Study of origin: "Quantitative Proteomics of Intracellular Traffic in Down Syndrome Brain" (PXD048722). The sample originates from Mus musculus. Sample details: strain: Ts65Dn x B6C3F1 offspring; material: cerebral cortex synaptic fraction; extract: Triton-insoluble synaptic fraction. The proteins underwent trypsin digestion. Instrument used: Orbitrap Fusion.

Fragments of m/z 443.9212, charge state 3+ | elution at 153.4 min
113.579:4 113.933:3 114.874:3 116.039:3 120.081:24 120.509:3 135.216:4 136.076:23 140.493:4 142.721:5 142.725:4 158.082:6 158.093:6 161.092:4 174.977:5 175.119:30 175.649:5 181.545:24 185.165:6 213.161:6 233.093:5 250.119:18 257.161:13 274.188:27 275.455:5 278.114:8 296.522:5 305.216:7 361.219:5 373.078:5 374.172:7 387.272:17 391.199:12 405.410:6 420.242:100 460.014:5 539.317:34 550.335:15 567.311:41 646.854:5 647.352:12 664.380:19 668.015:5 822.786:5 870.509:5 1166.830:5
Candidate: (+304.21)-DFVNYLVR (near certain)
Formula: C56[13C]7H97N13[15N]2O16
Backbone bonds with an ion: 7 of 7
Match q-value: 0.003
Protein match: ATP-dependent RNA helicase A (Dhx9, O70133)
Protein positions: 64-71
Organism: Mus musculus
Measured neutral mass: 1328.742 Da
Fragment matches: immonium F = 120.081 | immonium Y = 136.076 | y1-NH3 = 158.093 | y1 = 175.119 | LV-CO internal = 185.165 | LV internal = 213.161 | NY-CO internal = 250.119 | y2-NH3 = 257.161 | y2 = 274.188 | NY internal = 278.114 | cleaved tag = 305.216 | y3 = 387.272 | NYL internal = 391.199 | b1 = 420.242 | a2 = 539.317 | y4 = 550.335 | b2 = 567.311 | y5-NH3 = 647.352 | y5 = 664.380